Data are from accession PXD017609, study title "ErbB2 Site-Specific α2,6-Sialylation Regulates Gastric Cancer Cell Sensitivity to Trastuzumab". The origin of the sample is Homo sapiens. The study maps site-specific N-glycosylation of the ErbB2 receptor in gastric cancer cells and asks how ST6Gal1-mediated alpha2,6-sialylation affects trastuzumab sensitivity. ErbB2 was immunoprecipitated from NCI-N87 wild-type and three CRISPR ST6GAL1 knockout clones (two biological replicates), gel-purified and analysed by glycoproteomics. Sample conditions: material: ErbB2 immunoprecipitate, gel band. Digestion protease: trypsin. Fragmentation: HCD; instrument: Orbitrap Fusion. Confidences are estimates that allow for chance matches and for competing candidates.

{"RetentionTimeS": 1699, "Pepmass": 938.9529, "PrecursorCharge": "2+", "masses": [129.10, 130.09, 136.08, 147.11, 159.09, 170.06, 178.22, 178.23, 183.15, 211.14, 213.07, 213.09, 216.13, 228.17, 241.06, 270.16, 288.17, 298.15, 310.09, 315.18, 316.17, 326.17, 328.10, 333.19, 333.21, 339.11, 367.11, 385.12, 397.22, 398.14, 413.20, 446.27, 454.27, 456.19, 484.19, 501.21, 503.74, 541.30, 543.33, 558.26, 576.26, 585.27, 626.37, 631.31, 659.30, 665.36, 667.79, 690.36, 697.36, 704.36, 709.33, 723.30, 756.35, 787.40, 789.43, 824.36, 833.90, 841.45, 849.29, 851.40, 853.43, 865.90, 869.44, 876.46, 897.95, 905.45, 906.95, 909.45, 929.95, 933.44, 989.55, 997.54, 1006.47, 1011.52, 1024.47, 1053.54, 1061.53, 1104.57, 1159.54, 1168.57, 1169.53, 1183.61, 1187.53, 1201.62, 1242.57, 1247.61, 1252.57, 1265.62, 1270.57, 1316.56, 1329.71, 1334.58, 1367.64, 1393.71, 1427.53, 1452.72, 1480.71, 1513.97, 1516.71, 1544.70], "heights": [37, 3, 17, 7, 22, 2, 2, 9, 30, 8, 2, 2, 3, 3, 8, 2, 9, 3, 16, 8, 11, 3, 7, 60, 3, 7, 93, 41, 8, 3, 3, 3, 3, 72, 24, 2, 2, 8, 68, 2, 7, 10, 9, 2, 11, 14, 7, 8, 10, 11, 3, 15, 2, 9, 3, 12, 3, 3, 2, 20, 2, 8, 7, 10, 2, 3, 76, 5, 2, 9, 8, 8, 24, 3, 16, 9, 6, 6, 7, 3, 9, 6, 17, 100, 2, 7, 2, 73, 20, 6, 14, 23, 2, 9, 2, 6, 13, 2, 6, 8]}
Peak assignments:
147.11,y1 +K
333.19,y2 +W
446.27,y3 +I
543.33,y4 +P
690.36,y5 +M(ox)
853.43,y6 +Y
1053.54,y8 +LS
1168.57,y9 +D
1265.62,y10 +P
1393.71,y11 +K
697.36,y11²⁺
241.06,b2 +C(pyrocam)P
328.10,b3 +S
385.12,b4 +G
484.19,b5 +V
709.33,b7 +KP
824.36,b8 +D
1024.47,b10 +LS
1187.53,b11 +Y
1334.58,b12 +M(ox)
667.79,b12²⁺
1544.70,b14 +PI
865.90,b15²⁺ +W
129.10,y1-H2O
130.09,y1-NH3
315.18,y2-H2O
316.17,y2-NH3
626.37,y5-CH4SO
789.43,y6-CH4SO
876.46,y7-CH4SO
989.55,y8-CH4SO
1104.57,y9-CH4SO
1201.62,y10-CH4SO
1247.61,y10-H2O
1329.71,y11-CH4SO
665.36,y11-CH4SO²⁺
310.09,b3-H2O
367.11,b4-H2O
1006.47,b10-H2O
503.74,b10-H2O²⁺
1169.53,b11-H2O
585.27,b11-H2O²⁺
1270.57,b12-CH4SO
1316.56,b12-H2O
1367.64,b13-CH4SO
1480.71,b14-CH4SO
213.07,a2
456.19,a5
1159.54,a11
1516.71,a14
906.95,parent-CH4SO²⁺
929.95,parent-H2O²⁺
183.15,internal PI-CO
211.14,internal PI
213.09,internal PD
228.17,internal VK
326.17,internal PDL
397.22,internal PIW
398.14,internal SYM(ox)
413.20,internal PDLS
454.27,internal KPDL
576.26,internal PDLSY
723.30,internal PDLSYM(ox)
136.08,imm Y
159.09,imm W
Plausible peptides:
1. C(pyrocam)PSGVKPDLSYM(ox)PIWK, 0.75